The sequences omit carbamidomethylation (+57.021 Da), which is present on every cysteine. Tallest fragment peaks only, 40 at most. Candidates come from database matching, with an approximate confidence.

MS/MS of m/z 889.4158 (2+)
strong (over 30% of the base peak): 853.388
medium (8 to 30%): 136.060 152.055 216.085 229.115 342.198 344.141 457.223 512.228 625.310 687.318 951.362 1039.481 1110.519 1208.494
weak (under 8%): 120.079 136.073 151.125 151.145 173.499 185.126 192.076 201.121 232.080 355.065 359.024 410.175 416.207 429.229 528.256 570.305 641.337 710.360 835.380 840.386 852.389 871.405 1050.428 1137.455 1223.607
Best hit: DLDLLASVPS[Phospho]PSSSGSR[Label:13C(6)15N(4)], probability 0.95
Mods: phosphorylation on S10 and a heavy SILAC label on R17
Intensity explained: 68%
Protein match: Stromal membrane-associated protein 2 (SMAP2, Q8WU79)
Protein positions: 210-226
Precursor neutral mass: 1776.817 Da
Order not fixed by the main ion series: D1-L2, P9-S10, P11-S13, S14-S16
Ions assigned:
185.126,y1
201.121,a2
229.115,b2
342.198,int(LDL)
344.141,b3
416.207,y4
429.229,a4
457.223,b4
570.305,b5
641.337,b6
687.318,y7
710.360,b7-H2O
853.388,y9-H3PO4
951.362,y9
1039.481,y11-H3PO4
1050.428,y10
1110.519,y12-H3PO4
1137.455,y11
1208.494,y12
1223.607,y13-H3PO4

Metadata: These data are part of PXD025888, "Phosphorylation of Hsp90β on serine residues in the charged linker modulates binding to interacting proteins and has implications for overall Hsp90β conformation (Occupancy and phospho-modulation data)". organism=Homo sapiens. Data were collected on Orbitrap Fusion.